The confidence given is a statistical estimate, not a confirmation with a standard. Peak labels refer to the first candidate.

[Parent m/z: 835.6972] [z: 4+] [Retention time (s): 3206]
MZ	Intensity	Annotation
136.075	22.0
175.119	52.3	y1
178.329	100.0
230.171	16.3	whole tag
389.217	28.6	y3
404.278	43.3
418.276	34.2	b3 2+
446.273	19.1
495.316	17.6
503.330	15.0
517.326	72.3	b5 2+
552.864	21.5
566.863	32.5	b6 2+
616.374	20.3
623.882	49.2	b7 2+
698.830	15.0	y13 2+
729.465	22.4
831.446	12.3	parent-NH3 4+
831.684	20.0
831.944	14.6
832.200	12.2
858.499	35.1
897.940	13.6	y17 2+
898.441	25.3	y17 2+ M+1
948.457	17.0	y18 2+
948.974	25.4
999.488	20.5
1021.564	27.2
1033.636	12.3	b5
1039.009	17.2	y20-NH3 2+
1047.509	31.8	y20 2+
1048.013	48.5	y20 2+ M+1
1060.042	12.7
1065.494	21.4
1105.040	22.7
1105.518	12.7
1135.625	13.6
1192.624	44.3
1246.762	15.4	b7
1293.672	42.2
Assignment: [TMT6plex]-K[TMT6plex]TFPTVNPTTGEVIGHVAEGDRADVDR - 90%
PTMs: a TMT 6/10/11-plex tag on the N-terminus and a TMT 6/10/11-plex tag on K1 | Formula: C139[13C]8H237N39[15N]2O47 | Matched intensity: 45% | Bond coverage: 9 of 26 | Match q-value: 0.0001 | Protein's organism: Homo sapiens | Order not fixed by the main ion series: K1-F3, P4-T5, P8-T9, G11-I14, G15-D24, V25-D26

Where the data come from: Sample organism: Homo sapiens. Sample details: material: cultured cells. Digest: trypsin. The mass spectrometer used was Orbitrap Fusion Lumos, with HCD as the fragmentation method.